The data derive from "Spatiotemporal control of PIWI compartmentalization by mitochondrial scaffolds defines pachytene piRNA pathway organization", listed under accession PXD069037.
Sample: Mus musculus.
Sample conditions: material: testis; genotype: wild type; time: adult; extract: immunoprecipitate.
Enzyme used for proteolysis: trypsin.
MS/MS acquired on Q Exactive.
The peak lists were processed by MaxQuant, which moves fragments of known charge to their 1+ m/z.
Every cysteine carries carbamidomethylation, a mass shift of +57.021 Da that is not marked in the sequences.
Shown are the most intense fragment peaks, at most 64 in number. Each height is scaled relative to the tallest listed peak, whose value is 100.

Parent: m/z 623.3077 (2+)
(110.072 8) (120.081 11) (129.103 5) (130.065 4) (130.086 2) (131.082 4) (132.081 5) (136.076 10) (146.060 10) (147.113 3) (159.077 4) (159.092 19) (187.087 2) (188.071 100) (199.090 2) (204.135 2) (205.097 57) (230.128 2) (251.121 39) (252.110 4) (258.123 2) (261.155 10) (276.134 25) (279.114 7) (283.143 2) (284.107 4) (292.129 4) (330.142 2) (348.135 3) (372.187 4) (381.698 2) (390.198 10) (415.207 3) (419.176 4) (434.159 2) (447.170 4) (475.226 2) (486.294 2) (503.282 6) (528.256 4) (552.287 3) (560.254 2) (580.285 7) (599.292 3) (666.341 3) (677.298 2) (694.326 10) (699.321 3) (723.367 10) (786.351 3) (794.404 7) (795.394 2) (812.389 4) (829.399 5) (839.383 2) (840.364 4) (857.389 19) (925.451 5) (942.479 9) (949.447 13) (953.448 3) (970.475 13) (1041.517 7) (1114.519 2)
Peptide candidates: {"ASGNIHNYLAW": "90%"}
PTMs: none; Chemical formula: C57H80N16O16; Error: +5.6 ppm; Intensity explained: 43%; Bonds covered: 7 of 10; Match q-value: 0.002; Termini: one end was not made by the enzyme; Stretches of unproven order: A1-S2, G3-N4, I5-H6
Annotated peaks:
(110.072 8)(imm(H)) (120.081 11)(n/a) (129.103 5)(n/a) (130.065 4)(n/a) (130.086 2)(n/a) (131.082 4)(a2) (132.081 5)(n/a) (136.076 10)(imm(Y)) (146.060 10)(n/a) (147.113 3)(n/a) (159.077 4)(b2) (159.092 19)(imm(W)) (187.087 2)(y1-18) (188.071 100)(n/a) (199.090 2)(n/a) (204.135 2)(n/a) (205.097 57)(y1) (230.128 2)(n/a) (251.121 39)(n/a) (252.110 4)(n/a) (258.123 2)(y2-18) (261.155 10)(n/a) (276.134 25)(y2) (279.114 7)(n/a) (283.143 2)(n/a) (284.107 4)(n/a) (292.129 4)(n/a) (330.142 2)(b4) (348.135 3)(n/a) (372.187 4)(internal SGNI) (381.698 2)(n/a) (390.198 10)(n/a) (415.207 3)(n/a) (419.176 4)(n/a) (434.159 2)(n/a) (447.170 4)(n/a) (475.226 2)(n/a) (486.294 2)(n/a) (503.282 6)(n/a) (528.256 4)(internal IHNY) (552.287 3)(y4) (560.254 2)(n/a) (580.285 7)(b6) (599.292 3)(n/a) (666.341 3)(n/a) (677.298 2)(b7-17) (694.326 10)(b7) (699.321 3)(n/a) (723.367 10)(n/a) (786.351 3)(y6-17) (794.404 7)(n/a) (795.394 2)(n/a) (812.389 4)(n/a) (829.399 5)(a8) (839.383 2)(b8-18) (840.364 4)(b8-17) (857.389 19)(b8) (925.451 5)(n/a) (942.479 9)(a9) (949.447 13)(n/a) (953.448 3)(b9-17) (970.475 13)(b9) (1041.517 7)(b10) (1114.519 2)(n/a)